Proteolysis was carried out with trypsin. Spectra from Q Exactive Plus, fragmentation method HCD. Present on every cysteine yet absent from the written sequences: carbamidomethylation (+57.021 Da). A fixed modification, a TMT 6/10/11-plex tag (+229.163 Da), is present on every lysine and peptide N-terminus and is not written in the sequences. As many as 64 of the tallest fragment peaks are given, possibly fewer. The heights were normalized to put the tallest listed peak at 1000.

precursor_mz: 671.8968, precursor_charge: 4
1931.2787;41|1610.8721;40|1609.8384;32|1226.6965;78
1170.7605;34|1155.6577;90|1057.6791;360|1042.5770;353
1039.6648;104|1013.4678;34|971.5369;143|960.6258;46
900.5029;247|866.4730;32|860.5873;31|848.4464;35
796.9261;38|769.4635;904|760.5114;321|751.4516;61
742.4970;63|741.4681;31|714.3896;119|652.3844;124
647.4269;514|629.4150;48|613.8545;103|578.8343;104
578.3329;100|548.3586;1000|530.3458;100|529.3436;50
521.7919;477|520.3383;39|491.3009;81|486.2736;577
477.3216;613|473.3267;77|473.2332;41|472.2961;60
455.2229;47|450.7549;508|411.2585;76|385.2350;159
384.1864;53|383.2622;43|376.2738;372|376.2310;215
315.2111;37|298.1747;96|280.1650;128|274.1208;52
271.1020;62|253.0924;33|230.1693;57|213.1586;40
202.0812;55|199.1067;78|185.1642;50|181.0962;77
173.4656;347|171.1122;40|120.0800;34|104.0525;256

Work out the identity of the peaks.
376.27 y1, 477.32 y2, 548.36 y3, 647.43 y4, 760.51 y5, 960.63 y7, 1057.68 y8, 529.34 y8^2+, 1170.76 y9, 472.30 b2, 769.46 b5, 900.50 b6, 971.54 b7, 1042.58 b8, 1155.66 b9, 1226.70 b10, 530.35 y3-18, 629.42 y4-18, 315.21 y4-18^2+, 742.50 y5-18, 1039.66 y8-18, 520.34 y8-18^2+, 652.38 b4-18, 751.45 b5-18, 1610.87 b14-17, 741.47 a5, 171.11 int. VA, 181.10 int. PT-18, 185.16 int. VL-28, 199.11 int. PT, 202.08 int. NS, 213.16 int. VL, 274.12 int. MAA, 280.17 int. PTV-18, 298.17 int. PTV, 383.26 int. VLVA, 411.26 int. LPTV, 104.05 imm(M), 230.17 whole tag

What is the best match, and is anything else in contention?
ELPTVMAALANSSLPTVLVATK - confident, 99%

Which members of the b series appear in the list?
b2, b5, b6, b7, b8, b9 and b10.

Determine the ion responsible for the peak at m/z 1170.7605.
It is y9 at m/z 1170.7605: the last 9 residues (LPTVLVATK), charge 1+.

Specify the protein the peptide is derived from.
Putative ras guanyl-nucleotide exchange factor (CTHT_0002130, G0RZ91, Chaetomium thermophilum), residues 374 to 395.

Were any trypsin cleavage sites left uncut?
Zero missed sites.